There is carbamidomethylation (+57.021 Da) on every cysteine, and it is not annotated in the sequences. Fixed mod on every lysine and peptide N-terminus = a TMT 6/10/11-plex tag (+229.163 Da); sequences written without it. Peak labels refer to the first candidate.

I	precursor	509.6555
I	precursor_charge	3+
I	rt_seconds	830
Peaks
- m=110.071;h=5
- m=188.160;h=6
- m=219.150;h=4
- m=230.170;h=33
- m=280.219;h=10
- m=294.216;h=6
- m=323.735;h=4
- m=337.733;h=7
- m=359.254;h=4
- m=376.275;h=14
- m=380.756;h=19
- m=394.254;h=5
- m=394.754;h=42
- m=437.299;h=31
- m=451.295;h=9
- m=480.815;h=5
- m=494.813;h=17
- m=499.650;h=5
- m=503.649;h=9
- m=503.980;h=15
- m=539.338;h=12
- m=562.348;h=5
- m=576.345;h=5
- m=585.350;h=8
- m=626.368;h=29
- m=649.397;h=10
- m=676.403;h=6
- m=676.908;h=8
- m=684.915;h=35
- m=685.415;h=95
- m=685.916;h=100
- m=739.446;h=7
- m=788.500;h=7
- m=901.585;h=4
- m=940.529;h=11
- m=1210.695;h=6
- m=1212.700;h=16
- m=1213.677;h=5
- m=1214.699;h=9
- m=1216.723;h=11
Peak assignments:
| m/z | ion |
|---|---|
| 376.275 | y1 +K |
| 539.338 | y2 +Y |
| 626.368 | y3 +S |
| 739.446 | y4 +I |
| 940.529 | y6 +SN |
| 294.216 | b1(2+) +K |
| 337.733 | b2(2+) +S |
| 788.500 | b3 +N |
| 394.754 | b3(2+) |
| 901.585 | b4 +I |
| 451.295 | b4(2+) |
| 494.813 | b5(2+) +S |
| 576.345 | b6(2+) +Y |
| 503.649 | prec-18(3+) |
| 503.980 | prec-17(3+) |
| 230.170 | tag ion |
Likeliest peptide: KSNISYK - 99%
Theoretical neutral mass: 1525.9437 Da | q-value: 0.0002 | Protein: FACT complex subunit (A0A8V0X2U7) | Position in protein: 173-179 | Stretches of unproven order: none

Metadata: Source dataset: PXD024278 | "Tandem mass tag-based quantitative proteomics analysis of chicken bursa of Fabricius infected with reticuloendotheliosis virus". Sample source (organism): Gallus gallus. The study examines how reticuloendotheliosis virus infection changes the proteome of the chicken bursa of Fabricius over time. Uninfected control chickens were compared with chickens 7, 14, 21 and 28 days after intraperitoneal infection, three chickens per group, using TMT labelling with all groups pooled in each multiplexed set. Experimental condition: strain: specific-pathogen-free chicken; material: bursa of Fabricius; fraction: 5. Proteins were cut into peptides with trypsin. Acquisition details: instrument Q Exactive Plus, fragmentation HCD.